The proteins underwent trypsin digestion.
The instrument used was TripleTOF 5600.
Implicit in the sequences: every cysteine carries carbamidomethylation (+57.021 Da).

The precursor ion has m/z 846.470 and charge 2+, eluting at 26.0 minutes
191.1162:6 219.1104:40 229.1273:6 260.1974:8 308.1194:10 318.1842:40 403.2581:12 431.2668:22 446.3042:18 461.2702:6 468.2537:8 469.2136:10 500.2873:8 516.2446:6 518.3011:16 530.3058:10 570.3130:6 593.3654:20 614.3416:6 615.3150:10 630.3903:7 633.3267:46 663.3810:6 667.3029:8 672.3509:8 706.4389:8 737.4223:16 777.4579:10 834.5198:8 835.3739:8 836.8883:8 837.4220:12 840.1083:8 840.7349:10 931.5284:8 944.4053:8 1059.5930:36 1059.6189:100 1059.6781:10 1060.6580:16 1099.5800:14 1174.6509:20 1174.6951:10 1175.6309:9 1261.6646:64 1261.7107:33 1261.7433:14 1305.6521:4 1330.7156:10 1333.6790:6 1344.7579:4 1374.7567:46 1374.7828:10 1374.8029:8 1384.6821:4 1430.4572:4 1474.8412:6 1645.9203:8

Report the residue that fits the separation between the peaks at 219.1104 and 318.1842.
A gap of 99.0738 fits valine (V), residue mass 99.0684.

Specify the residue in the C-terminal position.
Lysine, K.

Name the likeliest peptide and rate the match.
* FAVLSDPQGAIFSVLK (prob. 0.99)

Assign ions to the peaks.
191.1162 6 a2
219.1104 40 b2
229.1273 6 n/a
260.1974 8 y2
308.1194 10 n/a
318.1842 40 b3
403.2581 12 n/a
431.2668 22 b4
446.3042 18 y4
461.2702 6 n/a
468.2537 8 n/a
469.2136 10 n/a
500.2873 8 b5-18
516.2446 6 n/a
518.3011 16 b5
530.3058 10 y10(2+)
570.3130 6 n/a
593.3654 20 y5
614.3416 6 n/a
615.3150 10 b6-18
630.3903 7 n/a
633.3267 46 b6
663.3810 6 n/a
667.3029 8 n/a
672.3509 8 n/a
706.4389 8 y6
737.4223 16 y14(2+)
777.4579 10 n/a
834.5198 8 y8
835.3739 8 n/a
836.8883 8 n/a
837.4220 12 n/a
840.1083 8 n/a
840.7349 10 n/a
931.5284 8 n/a
944.4053 8 n/a
1059.5930 36 n/a
1059.6189 100 y10
1059.6781 10 n/a
1060.6580 16 n/a
1099.5800 14 b11
1174.6509 20 y11
1174.6951 10 n/a
1175.6309 9 n/a
1261.6646 64 y12
1261.7107 33 n/a
1261.7433 14 n/a
1305.6521 4 n/a
1330.7156 10 n/a
1333.6790 6 b13
1344.7579 4 n/a
1374.7567 46 y13
1374.7828 10 n/a
1374.8029 8 n/a
1384.6821 4 n/a
1430.4572 4 n/a
1474.8412 6 n/a
1645.9203 8 n/a

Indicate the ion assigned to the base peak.
The peak at m/z 1059.6189 comes from y10, that is, the last 10 residues (PQGAIFSVLK), charge 1+.

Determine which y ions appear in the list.
y2, y4, y5, y6, y8, y10, y11, y12, y13 and y14.

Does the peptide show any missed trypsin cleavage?
Missed sites: 0.